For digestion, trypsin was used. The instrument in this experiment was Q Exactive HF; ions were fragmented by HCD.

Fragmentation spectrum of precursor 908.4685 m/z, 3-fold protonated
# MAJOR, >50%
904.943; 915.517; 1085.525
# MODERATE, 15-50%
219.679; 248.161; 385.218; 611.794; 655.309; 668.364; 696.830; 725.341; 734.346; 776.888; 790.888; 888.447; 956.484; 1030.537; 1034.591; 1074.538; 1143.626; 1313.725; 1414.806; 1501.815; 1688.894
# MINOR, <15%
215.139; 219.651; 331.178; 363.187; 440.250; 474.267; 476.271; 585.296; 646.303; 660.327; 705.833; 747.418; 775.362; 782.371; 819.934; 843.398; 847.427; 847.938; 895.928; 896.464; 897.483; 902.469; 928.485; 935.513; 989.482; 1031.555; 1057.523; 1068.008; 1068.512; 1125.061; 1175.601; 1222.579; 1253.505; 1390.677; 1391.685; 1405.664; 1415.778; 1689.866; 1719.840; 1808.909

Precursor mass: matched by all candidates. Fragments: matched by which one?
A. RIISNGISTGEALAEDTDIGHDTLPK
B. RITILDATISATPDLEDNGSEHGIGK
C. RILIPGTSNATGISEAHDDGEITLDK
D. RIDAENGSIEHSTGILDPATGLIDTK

D, i.e. RIDAENGSIEHSTGILDPATGLIDTK.

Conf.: 99%
Peak identities: 248.161 = y2 | 363.187 = y3 | 385.218 = b3 | 440.250 = PATGL internal | 476.271 = y4 | 585.296 = b5 | 611.794 = b11++ | 646.303 = b12-H2O++ | 655.309 = b12++ | 696.830 = b13-H2O++ | 705.833 = b13++ | 725.341 = b14-H2O++ | 734.346 = b14++ | 747.418 = y7 | 782.371 = b15-NH3++ | 790.888 = b15++ | 819.934 = y16++ | 843.398 = b8 | 847.427 = b16++ | 895.928 = b17-H2O++ | 902.469 = p-H2O+++ | 904.943 = b17++ | 915.517 = y9 | 928.485 = a9 | 956.484 = b9 | 1030.537 = y10 | 1057.523 = a10 | 1068.008 = b21++ | 1068.512 = b10-NH3 | 1085.525 = b10 | 1143.626 = y11 | 1222.579 = b11 | 1313.725 = y13 | 1501.815 = y15